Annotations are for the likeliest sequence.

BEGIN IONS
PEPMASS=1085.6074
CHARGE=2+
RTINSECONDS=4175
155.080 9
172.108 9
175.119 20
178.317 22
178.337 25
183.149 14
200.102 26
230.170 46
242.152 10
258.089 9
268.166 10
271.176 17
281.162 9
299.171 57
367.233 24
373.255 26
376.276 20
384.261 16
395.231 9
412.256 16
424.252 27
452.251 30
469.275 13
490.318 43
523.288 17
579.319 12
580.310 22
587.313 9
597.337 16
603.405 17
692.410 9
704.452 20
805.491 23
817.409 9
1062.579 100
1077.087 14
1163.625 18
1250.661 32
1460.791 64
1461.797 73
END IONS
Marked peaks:
- 376.276: y1 +K[TMT6plex]
- 490.318: y2 +N
- 603.405: y3 +I
- 704.452: y4 +T
- 805.491: y5 +T
- 1062.579: y7 +PC[Carbamidomethyl]
- 1163.625: y8 +T
- 1250.661: y9 +S
- 1460.791: y11 +PI
- 200.102: b2 +QA
- 299.171: b3 +V
- 412.256: b4 +L
- 469.275: b5 +G
- 597.337: b7 +AG
- 281.162: b3-H2O
- 395.231: b4-NH3
- 452.251: b5-NH3
- 523.288: b6-NH3
- 579.319: b7-H2O
- 580.310: b7-NH3
- 692.410: b8-H2O
- 172.108: a2
- 271.176: a3
- 384.261: a4
- 1077.087: prec-NH3²⁺
- 242.152: internal-LGA
- 258.089: internal-PC[Carbamidomethyl]
- 268.166: internal-GLP
- 230.170: intact tag
- 1461.797: y11 isotope
ID: QAVLGAGLPISTPC[Carbamidomethyl]TTINK[TMT6plex]
Match confidence: 99%
PTMs: carbamidomethylation on C14 and a TMT 6/10/11-plex tag on K19; Error: -1.3 ppm; Backbone bonds with an ion: 14 of 18; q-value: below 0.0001; Taxon: Homo sapiens; Precursor neutral mass: 2169.200 Da; Residues whose order the peaks leave open: Q1-A2, A6-G7, P9-I10, P13-C14

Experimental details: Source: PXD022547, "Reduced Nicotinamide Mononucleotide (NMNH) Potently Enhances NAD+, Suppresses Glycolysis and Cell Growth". Organism: Homo sapiens. Experimental condition: material: cultured cells. Enzyme: trypsin. These are HCD spectra acquired on Orbitrap Fusion Lumos.